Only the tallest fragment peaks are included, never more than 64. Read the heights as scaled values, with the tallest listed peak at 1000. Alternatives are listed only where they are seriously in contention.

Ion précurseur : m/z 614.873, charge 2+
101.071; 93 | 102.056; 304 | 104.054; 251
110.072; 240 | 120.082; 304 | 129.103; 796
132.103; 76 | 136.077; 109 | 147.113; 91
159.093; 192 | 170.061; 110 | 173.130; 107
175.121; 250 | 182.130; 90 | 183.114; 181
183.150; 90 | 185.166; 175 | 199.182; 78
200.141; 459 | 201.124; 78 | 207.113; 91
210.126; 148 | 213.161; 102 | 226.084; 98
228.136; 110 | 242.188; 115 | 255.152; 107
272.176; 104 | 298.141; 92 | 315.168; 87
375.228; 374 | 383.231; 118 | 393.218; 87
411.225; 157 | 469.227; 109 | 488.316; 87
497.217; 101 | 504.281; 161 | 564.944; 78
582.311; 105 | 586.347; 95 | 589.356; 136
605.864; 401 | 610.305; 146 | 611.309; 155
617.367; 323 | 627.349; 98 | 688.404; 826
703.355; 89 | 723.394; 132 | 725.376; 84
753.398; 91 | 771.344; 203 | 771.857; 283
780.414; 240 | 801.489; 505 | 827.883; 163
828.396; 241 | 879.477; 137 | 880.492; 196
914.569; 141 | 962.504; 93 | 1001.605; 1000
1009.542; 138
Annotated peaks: y1 +R (175.121); y4 +ESI (504.281); y5 +L (617.367); y6 +A (688.404); y7 +L (801.489); y8 +L (914.569); y9 +S (1001.605); b2 +QV (228.136); b3 +S (315.168); b2-H2O (210.126); b3-NH3 (298.141); b4-NH3 (411.225); a1 (101.071); a2 (200.141); precursor-H2O++ (605.864); internal-SL-CO (173.130); internal-SL-H2O (183.114); internal-SL (201.124); E immonium (102.056)
Sequences that fit:
1) QVSLLALESIR [confident, 99%]
Elemental formula: C54H97N15O17
Monoisotopic mass: 1227.7187 Da
Share of listed intensity explained: 44%
Cleavages seen: 7 of 10
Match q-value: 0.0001
Residues the ladder does not order: Q1-V2, E8-I10
Apparently also in the isolation window: MLDHLIGVENETLKDL [z=3] - y1 (132.103); y3 (375.228); b4 (497.217); y5 (589.356); b5 (610.305); b6 (723.394); b7 (780.414); b8 (879.477)

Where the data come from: Material from Acididesulfobacillus acetoxydans was analysed. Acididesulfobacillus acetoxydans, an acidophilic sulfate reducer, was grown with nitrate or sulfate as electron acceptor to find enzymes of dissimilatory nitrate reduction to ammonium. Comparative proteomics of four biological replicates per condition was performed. Conditions of this sample: strain: DSM 29876; material: cells; medium: anoxic basal medium with glycerol and yeast extract; time: mid-exponential phase; treatment: nitrate as electron acceptor (20 mM nitrate). The proteins underwent trypsin digestion. Fragment spectra were generated by HCD and measured on Orbitrap Exploris 480.